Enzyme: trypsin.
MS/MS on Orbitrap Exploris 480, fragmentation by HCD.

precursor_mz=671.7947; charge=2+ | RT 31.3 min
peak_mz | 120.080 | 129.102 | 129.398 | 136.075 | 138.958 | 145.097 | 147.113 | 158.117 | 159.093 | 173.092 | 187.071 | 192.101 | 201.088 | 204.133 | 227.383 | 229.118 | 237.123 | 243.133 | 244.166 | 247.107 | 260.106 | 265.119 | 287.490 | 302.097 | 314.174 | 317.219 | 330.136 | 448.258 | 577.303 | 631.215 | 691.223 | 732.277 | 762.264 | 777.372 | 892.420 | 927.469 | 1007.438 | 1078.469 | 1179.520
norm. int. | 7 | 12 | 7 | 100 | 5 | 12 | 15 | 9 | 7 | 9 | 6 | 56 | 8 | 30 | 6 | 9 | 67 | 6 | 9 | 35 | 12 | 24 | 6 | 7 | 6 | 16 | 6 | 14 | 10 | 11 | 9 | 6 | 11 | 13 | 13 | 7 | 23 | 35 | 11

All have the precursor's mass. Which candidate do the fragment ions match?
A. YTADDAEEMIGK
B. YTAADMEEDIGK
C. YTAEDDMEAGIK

Final answer: A, YTADDAEEMIGK. Looking at matched b and y ions, we get 11 for A, 7 for B and 6 for C.

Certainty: 99%
Labelled peaks: y1 (147.113); y2 (204.133); y3 (317.219); y4 (448.258); y5 (577.303); y7 (777.372); y8 (892.420); y9 (1007.438); y10 (1078.469); y11 (1179.520); b2 (265.119); y1-18 (129.102); b2-18 (247.107); a2 (237.123); internal TA-28 (145.097); internal TA (173.092); internal AD (187.071); internal AE (201.088); internal ADD (302.097); imm Y (136.075)